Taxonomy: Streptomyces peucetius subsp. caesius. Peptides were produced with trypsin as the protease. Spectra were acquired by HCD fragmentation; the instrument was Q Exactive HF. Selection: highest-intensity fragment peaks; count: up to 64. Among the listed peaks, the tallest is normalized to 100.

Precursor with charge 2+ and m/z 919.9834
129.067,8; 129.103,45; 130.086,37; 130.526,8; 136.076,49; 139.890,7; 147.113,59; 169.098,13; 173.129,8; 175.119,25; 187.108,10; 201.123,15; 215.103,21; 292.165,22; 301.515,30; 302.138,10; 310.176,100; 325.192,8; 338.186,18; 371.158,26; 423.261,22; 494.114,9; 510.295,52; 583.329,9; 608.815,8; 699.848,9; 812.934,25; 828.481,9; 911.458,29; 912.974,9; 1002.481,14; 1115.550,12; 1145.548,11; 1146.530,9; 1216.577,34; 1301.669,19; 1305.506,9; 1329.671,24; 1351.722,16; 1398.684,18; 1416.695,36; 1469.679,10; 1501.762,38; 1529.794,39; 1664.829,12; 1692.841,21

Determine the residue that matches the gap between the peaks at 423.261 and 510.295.
The gap equals 87.034 and corresponds to serine (S), which has a residue mass of 87.032.

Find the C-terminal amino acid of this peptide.
K (lysine).

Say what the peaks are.
147.113  y1
310.176  y2
423.261  y3
510.295  y4
583.329  y10++
1351.722  y12
812.934  y15++
215.103  b2
302.138  b3
1145.548  b11
1216.577  b12
1329.671  b13
1416.695  b14
1529.794  b15
1692.841  b16
129.103  y1-H2O
130.086  y1-NH3
292.165  y2-H2O
371.158  b4-H2O
1398.684  b14-H2O
699.848  b14-H2O++
187.108  a2
1301.669  a13
911.458  parent-NH3++
173.129  int TV-CO
201.123  int TV
136.076  immonium Y

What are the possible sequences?
1. VDSSVADDRTVAISLYK | firm, 99%

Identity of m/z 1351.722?
m/z 1351.722 corresponds to y12, i.e. the last 12 residues (ADDRTVAISLYK), charge 1+.

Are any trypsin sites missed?
1 (after R9).